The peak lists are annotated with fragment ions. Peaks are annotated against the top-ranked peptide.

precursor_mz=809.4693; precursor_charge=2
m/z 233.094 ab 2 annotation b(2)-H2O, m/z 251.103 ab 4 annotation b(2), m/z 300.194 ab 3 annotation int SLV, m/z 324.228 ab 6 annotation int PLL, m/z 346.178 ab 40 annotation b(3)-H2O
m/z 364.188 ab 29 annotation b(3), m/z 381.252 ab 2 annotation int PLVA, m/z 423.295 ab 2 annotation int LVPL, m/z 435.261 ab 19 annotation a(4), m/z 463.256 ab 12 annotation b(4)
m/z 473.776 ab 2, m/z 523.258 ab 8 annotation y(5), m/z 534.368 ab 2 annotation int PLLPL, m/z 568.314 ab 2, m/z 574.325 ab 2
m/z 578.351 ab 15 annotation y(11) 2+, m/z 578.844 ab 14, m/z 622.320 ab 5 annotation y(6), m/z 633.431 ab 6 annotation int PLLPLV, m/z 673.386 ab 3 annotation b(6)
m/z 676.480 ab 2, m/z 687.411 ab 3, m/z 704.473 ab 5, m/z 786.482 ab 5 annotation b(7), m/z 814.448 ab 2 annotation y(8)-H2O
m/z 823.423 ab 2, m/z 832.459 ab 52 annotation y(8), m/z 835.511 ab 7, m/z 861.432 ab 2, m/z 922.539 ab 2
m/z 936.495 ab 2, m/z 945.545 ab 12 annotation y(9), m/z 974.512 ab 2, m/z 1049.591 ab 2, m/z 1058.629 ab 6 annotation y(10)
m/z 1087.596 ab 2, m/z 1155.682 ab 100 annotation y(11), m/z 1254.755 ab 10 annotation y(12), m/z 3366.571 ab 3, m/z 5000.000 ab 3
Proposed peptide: YSLVPLLPLVAMSSK (prob. 0.99)
Calculated mass: 1616.9212 Da
Precursor mass error: +1.8 ppm
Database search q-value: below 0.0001
Observed mass: 1616.924 Da

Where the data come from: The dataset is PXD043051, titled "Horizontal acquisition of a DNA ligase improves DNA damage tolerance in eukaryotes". The sample is from Adineta vaga. The sample: material: whole animal soluble protein extract. For digestion, trypsin was used. Instrument = timsTOF Pro.